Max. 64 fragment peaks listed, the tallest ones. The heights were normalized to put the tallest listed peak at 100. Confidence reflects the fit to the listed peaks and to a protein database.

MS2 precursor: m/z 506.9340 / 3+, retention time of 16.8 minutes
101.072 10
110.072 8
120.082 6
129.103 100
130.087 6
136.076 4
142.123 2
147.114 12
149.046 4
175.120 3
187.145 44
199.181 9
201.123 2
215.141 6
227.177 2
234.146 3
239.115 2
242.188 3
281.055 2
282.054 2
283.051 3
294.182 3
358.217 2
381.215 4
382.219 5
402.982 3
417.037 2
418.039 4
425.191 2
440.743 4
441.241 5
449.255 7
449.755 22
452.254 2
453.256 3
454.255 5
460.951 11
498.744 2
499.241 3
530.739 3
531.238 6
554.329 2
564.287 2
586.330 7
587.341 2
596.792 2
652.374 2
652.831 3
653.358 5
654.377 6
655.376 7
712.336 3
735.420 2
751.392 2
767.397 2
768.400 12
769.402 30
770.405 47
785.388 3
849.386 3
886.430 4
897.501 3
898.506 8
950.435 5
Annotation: 147.114 [y1], 234.146 [y2], 712.336 [y6], 849.386 [y7], 425.191 [y7^2], 950.435 [y8], 652.831 [y11^2], 215.141 [b2], 129.103 [y1-H2O], 130.087 [y1-NH3], 785.388 [y7-CH4SO], 886.430 [y8-CH4SO], 530.739 [y9-H2O^2], 531.238 [y9-NH3^2], 187.145 [a2], 101.072 [imm Q], 110.072 [imm H]
Potential peptides: {"TILIQTHEM[Oxidation]TTSK": "strong"}
Modifications: oxidation on M9
Precursor mass error: +2.8 ppm
Share of listed intensity explained: 45%
Backbone bonds with an ion: 6 of 12
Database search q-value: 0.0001
Source protein: Altered inheritance of mitochondria protein 24, mitochondrial (AIM24, P47127)
Location: 316-328
Species: Saccharomyces cerevisiae

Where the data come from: Sample from Saccharomyces cerevisiae. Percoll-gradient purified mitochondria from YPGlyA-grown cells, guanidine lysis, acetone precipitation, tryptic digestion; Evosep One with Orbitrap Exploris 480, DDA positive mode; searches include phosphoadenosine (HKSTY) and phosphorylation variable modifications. Sample conditions: material: mitochondria; genotype: fmp40 deletion; method: Orbitrap Exploris 480, DDA positive mode. Enzyme used for proteolysis: trypsin. Precursor fragmentation: HCD.